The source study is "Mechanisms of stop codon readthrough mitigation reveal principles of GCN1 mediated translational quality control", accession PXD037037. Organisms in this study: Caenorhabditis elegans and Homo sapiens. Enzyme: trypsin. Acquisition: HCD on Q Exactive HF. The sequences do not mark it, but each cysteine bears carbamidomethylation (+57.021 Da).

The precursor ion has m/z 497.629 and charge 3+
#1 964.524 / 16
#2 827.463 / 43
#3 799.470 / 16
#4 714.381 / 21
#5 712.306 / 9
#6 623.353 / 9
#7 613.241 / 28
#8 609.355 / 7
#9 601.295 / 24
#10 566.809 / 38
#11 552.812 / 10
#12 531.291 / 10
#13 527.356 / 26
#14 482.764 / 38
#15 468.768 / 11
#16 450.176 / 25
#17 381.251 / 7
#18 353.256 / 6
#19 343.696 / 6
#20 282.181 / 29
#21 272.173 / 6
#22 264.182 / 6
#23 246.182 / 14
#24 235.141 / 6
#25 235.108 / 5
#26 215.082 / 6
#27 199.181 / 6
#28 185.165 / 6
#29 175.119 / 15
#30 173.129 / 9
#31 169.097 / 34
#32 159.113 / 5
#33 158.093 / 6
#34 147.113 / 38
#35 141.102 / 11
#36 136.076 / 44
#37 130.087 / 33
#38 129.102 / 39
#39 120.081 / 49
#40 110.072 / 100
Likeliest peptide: SLRDEILHPAIVK
Certainty: very high, 99%
Not ruled out: nothing close
Cleavages seen: 8 of 12 | Source protein: Uncharacterized protein (CELE_F53F4.16, Q6BES8) | Species: Caenorhabditis elegans | Neutral mass: 1489.865 Da
Annotated peaks:
#1 964.524 / 16 <b8>
#2 827.463 / 43 <b7>
#3 799.470 / 16 <a7>
#4 714.381 / 21 <b6>
#5 712.306 / 9 <?>
#6 623.353 / 9 <b11++>
#7 613.241 / 28 <?>
#8 609.355 / 7 <?>
#9 601.295 / 24 <b5>
#10 566.809 / 38 <b10++>
#11 552.812 / 10 <?>
#12 531.291 / 10 <b9++>
#13 527.356 / 26 <y5>
#14 482.764 / 38 <b8++>
#15 468.768 / 11 <?>
#16 450.176 / 25 <?>
#17 381.251 / 7 <internal-PAIV>
#18 353.256 / 6 <?>
#19 343.696 / 6 <?>
#20 282.181 / 29 <internal-PAI>
#21 272.173 / 6 <?>
#22 264.182 / 6 <y5++>
#23 246.182 / 14 <y2>
#24 235.141 / 6 <?>
#25 235.108 / 5 <?>
#26 215.082 / 6 <?>
#27 199.181 / 6 <?>
#28 185.165 / 6 <?>
#29 175.119 / 15 <?>
#30 173.129 / 9 <a2>
#31 169.097 / 34 <internal-PA>
#32 159.113 / 5 <?>
#33 158.093 / 6 <?>
#34 147.113 / 38 <y1>
#35 141.102 / 11 <internal-PA-CO>
#36 136.076 / 44 <?>
#37 130.087 / 33 <y1-NH3>
#38 129.102 / 39 <y1-H2O>
#39 120.081 / 49 <?>
#40 110.072 / 100 <imm(H)>